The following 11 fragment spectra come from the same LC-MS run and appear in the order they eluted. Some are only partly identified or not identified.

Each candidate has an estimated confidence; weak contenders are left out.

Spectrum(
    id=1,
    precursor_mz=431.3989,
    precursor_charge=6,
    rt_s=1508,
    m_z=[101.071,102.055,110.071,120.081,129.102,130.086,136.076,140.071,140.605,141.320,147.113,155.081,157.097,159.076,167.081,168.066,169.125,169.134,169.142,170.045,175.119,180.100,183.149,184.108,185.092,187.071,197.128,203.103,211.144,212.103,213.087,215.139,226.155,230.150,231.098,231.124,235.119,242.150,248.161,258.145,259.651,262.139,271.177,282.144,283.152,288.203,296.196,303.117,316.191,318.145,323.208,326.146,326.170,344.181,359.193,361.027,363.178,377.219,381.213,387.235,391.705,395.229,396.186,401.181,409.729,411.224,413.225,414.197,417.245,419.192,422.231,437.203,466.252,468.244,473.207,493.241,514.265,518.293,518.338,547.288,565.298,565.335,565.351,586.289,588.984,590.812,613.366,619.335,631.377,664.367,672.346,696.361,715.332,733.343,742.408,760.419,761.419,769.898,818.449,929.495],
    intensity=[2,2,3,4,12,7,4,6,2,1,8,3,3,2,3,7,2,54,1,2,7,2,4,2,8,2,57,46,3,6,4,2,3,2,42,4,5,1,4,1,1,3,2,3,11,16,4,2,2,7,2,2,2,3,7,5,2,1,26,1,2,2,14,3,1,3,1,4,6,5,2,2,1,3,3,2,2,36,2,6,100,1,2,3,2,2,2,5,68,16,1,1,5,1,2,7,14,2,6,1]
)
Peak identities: [(101.071, "imm Q"), (110.071, "imm H"), (120.081, "imm F"), (129.102, "y1-H2O"), (130.086, "y1-NH3"), (147.113, "y1"), (180.100, "y3++"), (183.149, "a2"), (211.144, "b2"), (262.139, "y2"), (359.193, "y3"), (377.219, "b4-H2O"), (395.229, "b4"), (409.729, "y7++"), (590.812, "y10++"), (696.361, "y12++"), (769.898, "y13++"), (818.449, "y7")]
Best hit: LPPSPNNPPKFPNPHQPPKHPDK at M+3 [fairly high, 85%]
Mods: none
Monoisotopic mass: 2579.3397 Da
Backbone bonds with an ion: 9 of 22
Order taken from the database: L1-P2, P3-S4, P5-K10, P12-N13, P14-Q16, P17-H20

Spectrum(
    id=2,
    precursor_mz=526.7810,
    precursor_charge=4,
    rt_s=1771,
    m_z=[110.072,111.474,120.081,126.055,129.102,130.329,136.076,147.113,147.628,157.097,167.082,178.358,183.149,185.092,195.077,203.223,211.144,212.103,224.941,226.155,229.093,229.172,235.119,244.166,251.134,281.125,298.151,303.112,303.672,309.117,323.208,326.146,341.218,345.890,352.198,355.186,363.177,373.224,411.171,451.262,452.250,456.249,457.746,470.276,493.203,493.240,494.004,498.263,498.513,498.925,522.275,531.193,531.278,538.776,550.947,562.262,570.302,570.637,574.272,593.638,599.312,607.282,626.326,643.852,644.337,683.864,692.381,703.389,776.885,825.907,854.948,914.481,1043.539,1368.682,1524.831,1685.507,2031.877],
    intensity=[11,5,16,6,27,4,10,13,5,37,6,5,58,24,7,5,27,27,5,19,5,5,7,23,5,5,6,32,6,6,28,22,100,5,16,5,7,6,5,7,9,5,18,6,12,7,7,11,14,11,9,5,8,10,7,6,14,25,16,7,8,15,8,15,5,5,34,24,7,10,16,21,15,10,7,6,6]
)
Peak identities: [(110.072, "imm H"), (120.081, "imm F"), (129.102, "y1-H2O"), (147.113, "y1"), (157.097, "internal-PS-CO"), (167.082, "internal-PS-H2O"), (183.149, "a2"), (185.092, "internal-PS"), (211.144, "b2"), (212.103, "internal-NP"), (226.155, "y2-H2O"), (235.119, "internal-PH"), (244.166, "y2"), (303.672, "y5++"), (323.208, "y3-H2O"), (341.218, "y3"), (352.198, "y6++"), (363.177, "internal-PHQ"), (373.224, "internal-PKF"), (452.250, "y4-NH3"), (457.746, "y8++"), (470.276, "internal-PPKF"), (522.275, "b10++"), (531.278, "y9++"), (574.272, "internal-PNPHQ"), (643.852, "y11++"), (644.337, "b12++"), (683.864, "y12-NH3++"), (692.381, "y12++"), (703.389, "y6"), (914.481, "y8")]
Best hit: LPPSPN[Deamidated]NPPKFPNPHQPPK [very low, 35%] or LPPSPNN[Deamidated]PPKFPNPHQPPK [very low, 30%] or LPPSPNNPPKFPNPHQPPK at M+1 [very low, 15%]

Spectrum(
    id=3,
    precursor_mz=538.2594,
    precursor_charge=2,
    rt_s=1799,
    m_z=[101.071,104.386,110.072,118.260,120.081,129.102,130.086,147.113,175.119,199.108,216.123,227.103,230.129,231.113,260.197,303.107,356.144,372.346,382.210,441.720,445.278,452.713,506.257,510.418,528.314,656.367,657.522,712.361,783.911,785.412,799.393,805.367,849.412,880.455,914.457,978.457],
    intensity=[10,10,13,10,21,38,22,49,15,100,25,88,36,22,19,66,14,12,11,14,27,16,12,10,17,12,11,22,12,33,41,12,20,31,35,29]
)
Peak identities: [(101.071, "imm Q"), (129.102, "y1-H2O"), (130.086, "y1-NH3"), (147.113, "y1"), (199.108, "a2"), (227.103, "b2"), (260.197, "y2"), (356.144, "b3"), (445.278, "y4"), (506.257, "precursor-CH4SO++"), (528.314, "y5-CH4SO"), (785.412, "y7-CH4SO"), (849.412, "y7"), (914.457, "y8-CH4SO"), (978.457, "y8")]
Best hit: PEEQM[Oxidation]GQLK [high, 99%]
Mods: oxidation on M5
Monoisotopic mass: 1074.5016 Da
Backbone bonds with an ion: 6 of 8
Order taken from the database: Q4-M5, G6-Q7

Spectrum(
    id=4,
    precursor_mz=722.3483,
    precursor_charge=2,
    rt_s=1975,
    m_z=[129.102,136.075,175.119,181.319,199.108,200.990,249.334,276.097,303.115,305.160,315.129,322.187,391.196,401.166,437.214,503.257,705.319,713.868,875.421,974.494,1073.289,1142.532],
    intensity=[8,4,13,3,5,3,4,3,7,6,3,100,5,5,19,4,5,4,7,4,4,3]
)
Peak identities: [(175.119, "y1"), (305.160, "y2-NH3"), (322.187, "y2"), (503.257, "b5-H2O")]
Best hit: KFGTSHMM[Oxidation]VSFR [very low, 25%] or KFGTSHM[Oxidation]MVSFR [very low, 25%]
Positional isomers that this scan does not fully resolve.

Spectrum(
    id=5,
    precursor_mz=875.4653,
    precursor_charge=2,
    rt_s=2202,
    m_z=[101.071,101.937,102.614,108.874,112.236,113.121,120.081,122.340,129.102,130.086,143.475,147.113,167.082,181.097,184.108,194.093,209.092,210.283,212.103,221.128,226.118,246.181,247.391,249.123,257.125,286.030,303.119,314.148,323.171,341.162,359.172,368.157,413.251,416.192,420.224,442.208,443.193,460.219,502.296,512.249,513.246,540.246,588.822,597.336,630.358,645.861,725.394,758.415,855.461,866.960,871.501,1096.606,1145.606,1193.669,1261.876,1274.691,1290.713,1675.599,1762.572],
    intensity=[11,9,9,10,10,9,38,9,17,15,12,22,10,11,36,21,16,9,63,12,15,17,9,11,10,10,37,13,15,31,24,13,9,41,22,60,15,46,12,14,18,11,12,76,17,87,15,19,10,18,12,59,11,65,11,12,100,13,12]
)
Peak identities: [(101.071, "a1"), (120.081, "imm F"), (129.102, "y1-H2O"), (130.086, "y1-NH3"), (147.113, "y1"), (184.108, "a2"), (194.093, "b2-H2O"), (212.103, "b2"), (221.128, "internal-FT-CO"), (226.118, "internal-PQ"), (246.181, "y2"), (249.123, "internal-FT"), (257.125, "internal-QQ"), (323.171, "internal-PPQ"), (341.162, "b3-H2O"), (359.172, "b3"), (420.224, "internal-PPPQ"), (442.208, "b4-H2O"), (443.193, "b4-NH3"), (460.219, "b4"), (502.296, "y4"), (540.246, "b5-NH3"), (588.822, "y10-NH3++"), (597.336, "y10++"), (630.358, "y5"), (645.861, "y11++"), (758.415, "y6"), (866.960, "precursor-NH3++"), (871.501, "y7"), (1096.606, "y9"), (1193.669, "y10"), (1290.713, "y11")]
Best hit: QT[Dehydrated]FTPPPQLQQQQVK [fairly high, 90%]
Mods: dehydration on T2
Monoisotopic mass: 1748.9210 Da
Backbone bonds with an ion: 11 of 14
Order taken from the database: Q1-T2, P7-Q8

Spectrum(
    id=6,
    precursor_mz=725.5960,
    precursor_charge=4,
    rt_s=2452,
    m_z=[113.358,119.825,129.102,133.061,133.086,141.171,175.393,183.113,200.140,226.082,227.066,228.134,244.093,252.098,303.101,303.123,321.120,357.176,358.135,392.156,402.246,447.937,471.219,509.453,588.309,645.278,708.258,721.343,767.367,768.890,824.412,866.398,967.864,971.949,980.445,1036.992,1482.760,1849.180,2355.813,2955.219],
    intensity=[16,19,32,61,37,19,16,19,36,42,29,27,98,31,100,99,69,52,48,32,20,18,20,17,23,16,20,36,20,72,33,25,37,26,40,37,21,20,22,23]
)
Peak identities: [(129.102, "y1-H2O"), (200.140, "y2-H2O"), (226.082, "b2-H2O"), (227.066, "b2-NH3"), (244.093, "b2"), (357.176, "internal-NLE"), (358.135, "b3"), (471.219, "b4"), (721.343, "y8"), (767.367, "y22+++"), (866.398, "y17++"), (971.949, "y19-NH3++"), (980.445, "y19++"), (1036.992, "y20++")]
Best hit: DQNLENLIEVNSHVSENKN[Deamidated]GSSNTGAK [medium, 75%] or DQNLENLIEVNSHVSEN[Deamidated]KNGSSNTGAK [very low, 5%] or DQNLENLIEVN[Deamidated]SHVSENKNGSSNTGAK [very low, 5%]
Positional isomers that this scan does not fully resolve.

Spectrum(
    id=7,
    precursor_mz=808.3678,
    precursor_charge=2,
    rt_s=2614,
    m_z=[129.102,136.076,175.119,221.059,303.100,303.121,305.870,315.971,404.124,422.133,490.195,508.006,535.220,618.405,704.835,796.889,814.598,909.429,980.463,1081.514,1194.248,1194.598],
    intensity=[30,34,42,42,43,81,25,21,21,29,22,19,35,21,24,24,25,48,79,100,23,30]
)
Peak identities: [(175.119, "y1"), (221.059, "b2"), (404.124, "b4-H2O"), (422.133, "b4"), (535.220, "b5"), (909.429, "y7"), (980.463, "y8"), (1081.514, "y9"), (1194.598, "y10")]
Best hit: M[Dioxidation]GSNLTASEEEFLR [low, 40%]

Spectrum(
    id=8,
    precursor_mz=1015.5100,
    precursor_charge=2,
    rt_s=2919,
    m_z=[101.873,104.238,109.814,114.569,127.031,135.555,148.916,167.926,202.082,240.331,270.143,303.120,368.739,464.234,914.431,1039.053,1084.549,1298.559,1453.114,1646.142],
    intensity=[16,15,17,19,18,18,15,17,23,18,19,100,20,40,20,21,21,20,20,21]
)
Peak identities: [(464.234, "y4"), (914.431, "y8"), (1084.549, "y10")]
Best hit: SN[Deamidated]TLERSGVGLSSYLSTEK at M+1 [low, 50%] or SNTLERSGVGLSSYLSTEK at M+2 [very low, 10%]
Either deamidation, or the instrument picked a heavier isotope.

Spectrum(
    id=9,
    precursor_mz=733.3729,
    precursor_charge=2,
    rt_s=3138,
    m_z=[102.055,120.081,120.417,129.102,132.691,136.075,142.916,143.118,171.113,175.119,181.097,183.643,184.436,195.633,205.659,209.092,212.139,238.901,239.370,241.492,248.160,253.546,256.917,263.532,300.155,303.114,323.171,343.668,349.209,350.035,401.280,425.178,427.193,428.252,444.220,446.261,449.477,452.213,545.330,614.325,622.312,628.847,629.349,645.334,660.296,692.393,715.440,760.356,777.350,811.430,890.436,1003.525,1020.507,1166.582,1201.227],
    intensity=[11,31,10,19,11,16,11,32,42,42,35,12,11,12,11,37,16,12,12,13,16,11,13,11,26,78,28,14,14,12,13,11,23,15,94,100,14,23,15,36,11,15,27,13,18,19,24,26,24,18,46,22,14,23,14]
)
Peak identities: [(102.055, "imm E"), (136.075, "imm Y"), (143.118, "a2"), (171.113, "b2"), (175.119, "y1"), (300.155, "b3"), (427.193, "y4-NH3"), (444.220, "y4"), (614.325, "y6"), (777.350, "y7"), (890.436, "y8"), (1003.525, "y9"), (1166.582, "y10")]
Best hit: AVEYLLM[Dioxidation]GIPGDR [fairly high, 90%]
Mods: dioxidation on M7
Monoisotopic mass: 1464.7283 Da
Backbone bonds with an ion: 8 of 12
Order taken from the database: A1-V2, G8-I9, P10-D12

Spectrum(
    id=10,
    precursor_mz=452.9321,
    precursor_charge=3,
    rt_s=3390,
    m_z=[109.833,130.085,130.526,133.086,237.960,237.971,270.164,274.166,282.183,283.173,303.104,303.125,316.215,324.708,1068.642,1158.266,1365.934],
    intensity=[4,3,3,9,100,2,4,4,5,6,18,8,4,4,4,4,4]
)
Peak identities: [(270.164, "b5++"), (274.166, "y5++"), (282.183, "b3")]
Best hit: LPAEKLASVSVSR [very low, 35%]

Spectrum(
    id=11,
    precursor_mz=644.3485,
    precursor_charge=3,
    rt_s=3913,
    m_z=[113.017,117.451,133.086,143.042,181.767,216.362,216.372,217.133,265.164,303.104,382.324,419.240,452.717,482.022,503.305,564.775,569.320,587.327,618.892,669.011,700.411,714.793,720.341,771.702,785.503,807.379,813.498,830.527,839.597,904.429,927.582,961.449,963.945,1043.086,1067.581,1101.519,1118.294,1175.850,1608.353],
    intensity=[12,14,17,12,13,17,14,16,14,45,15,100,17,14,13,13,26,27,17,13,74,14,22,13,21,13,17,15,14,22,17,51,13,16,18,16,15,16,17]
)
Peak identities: [(419.240, "y3"), (452.717, "y7++"), (569.320, "b5-H2O"), (587.327, "b5"), (700.411, "b6"), (720.341, "y5"), (785.503, "a7"), (807.379, "y6"), (813.498, "b7"), (904.429, "y7"), (961.449, "y8")]
Best hit: RVPFSLLRGPSWDPFR at M+1 [fairly high, 90%]
Mods: none
Monoisotopic mass: 1929.0373 Da
Backbone bonds with an ion: 8 of 15
Order taken from the database: R1-S5, W12-D13, P14-R16

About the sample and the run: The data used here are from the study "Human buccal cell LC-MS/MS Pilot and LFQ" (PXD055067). In terms of species, the sample is from Homo sapiens. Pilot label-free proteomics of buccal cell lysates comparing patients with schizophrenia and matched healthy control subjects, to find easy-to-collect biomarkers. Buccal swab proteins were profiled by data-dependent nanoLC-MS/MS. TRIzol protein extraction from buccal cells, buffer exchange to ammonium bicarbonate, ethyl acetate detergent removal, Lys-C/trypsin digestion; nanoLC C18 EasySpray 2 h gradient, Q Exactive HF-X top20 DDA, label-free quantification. Sample conditions: material: buccal epithelial cells; clinical group: schizophrenia. The protease used was trypsin. Instrument: Q Exactive HF-X; fragmentation: HCD.